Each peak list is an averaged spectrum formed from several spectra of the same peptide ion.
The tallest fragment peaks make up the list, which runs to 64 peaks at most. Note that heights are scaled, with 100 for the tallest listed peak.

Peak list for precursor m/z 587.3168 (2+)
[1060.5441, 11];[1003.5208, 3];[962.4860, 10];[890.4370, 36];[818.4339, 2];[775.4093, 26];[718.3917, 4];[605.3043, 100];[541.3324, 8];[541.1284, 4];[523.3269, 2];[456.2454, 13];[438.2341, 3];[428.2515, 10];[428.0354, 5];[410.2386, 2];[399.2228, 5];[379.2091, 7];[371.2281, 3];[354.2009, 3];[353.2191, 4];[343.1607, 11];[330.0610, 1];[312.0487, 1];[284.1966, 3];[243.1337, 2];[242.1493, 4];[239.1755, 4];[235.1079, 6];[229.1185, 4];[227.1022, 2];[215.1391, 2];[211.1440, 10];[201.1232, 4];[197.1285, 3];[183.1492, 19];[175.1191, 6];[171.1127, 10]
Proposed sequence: LGIDGIPEFGR
Est. probability: 0.99
Modified residues: none
Monoisotopic mass: 1172.6190 Da
Share of listed intensity explained: 82%
Protein: Aspartate aminotransferase (aspC, P00509)
Residues: 66-76
Protein's organism: Escherichia coli
Order not fixed by the main ion series: P7-E8, F9-G10
Peak assignments:
[1060.5441, 11] (y10);[1003.5208, 3] (y9);[962.4860, 10] (none);[890.4370, 36] (y8);[818.4339, 2] (none);[775.4093, 26] (y7);[718.3917, 4] (y6);[605.3043, 100] (y5);[541.3324, 8] (none);[541.1284, 4] (none);[523.3269, 2] (none);[456.2454, 13] (b5);[438.2341, 3] (b5-18);[428.2515, 10] (a5);[428.0354, 5] (none);[410.2386, 2] (none);[399.2228, 5] (b4);[379.2091, 7] (y3);[371.2281, 3] (a4);[354.2009, 3] (none);[353.2191, 4] (none);[343.1607, 11] (int(GIDG));[330.0610, 1] (none);[312.0487, 1] (none);[284.1966, 3] (b3);[243.1337, 2] (none);[242.1493, 4] (none);[239.1755, 4] (none);[235.1079, 6] (none);[229.1185, 4] (int(ID));[227.1022, 2] (int(PE));[215.1391, 2] (none);[211.1440, 10] (int(IP));[201.1232, 4] (int(ID-28));[197.1285, 3] (none);[183.1492, 19] (int(IP-28));[175.1191, 6] (y1);[171.1127, 10] (b2)

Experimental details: Species sampled: Escherichia coli. How were the ions fragmented? By HCD.